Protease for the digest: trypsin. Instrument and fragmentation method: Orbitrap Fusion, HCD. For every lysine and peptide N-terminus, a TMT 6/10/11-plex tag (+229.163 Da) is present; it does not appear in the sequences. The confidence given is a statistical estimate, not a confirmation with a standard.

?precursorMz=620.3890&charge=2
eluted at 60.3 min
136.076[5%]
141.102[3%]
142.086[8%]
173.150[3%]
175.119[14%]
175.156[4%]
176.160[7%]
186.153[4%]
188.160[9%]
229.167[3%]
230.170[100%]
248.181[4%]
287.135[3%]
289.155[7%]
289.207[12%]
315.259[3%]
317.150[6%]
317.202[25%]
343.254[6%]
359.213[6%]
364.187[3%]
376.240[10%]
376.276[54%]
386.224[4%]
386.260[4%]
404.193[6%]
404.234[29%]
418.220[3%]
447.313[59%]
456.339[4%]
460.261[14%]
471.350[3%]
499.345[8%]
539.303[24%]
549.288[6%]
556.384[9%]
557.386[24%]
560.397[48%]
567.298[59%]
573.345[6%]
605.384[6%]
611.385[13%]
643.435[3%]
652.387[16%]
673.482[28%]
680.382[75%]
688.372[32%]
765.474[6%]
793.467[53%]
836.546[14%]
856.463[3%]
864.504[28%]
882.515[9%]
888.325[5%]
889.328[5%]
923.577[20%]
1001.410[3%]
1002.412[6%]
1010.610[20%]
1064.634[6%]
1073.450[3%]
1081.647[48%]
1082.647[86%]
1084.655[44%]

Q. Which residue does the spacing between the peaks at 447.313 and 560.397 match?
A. The residue matching the gap of 113.084 is leucine or isoleucine (L/I), residue mass 113.084.

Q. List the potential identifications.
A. SSYLLAK (99%)

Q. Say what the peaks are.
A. {"136.076": "immonium Y", "230.170": "whole tag", "289.207": "a1", "317.202": "b1", "364.187": "internal-SYL", "376.240": "a2", "376.276": "y1", "386.224": "b2-H2O", "404.234": "b2", "447.313": "y2", "539.303": "a3", "549.288": "b3-H2O", "560.397": "y3", "567.298": "b3", "611.385": "prec-H2O^2+", "652.387": "a4", "673.482": "y4", "680.382": "b4", "765.474": "a5", "793.467": "b5", "836.546": "y5", "864.504": "b6", "923.577": "y6"}

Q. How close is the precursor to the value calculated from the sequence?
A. The calculated m/z comes out at 620.3893, for an error of -0.5 ppm.

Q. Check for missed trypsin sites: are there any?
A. Zero.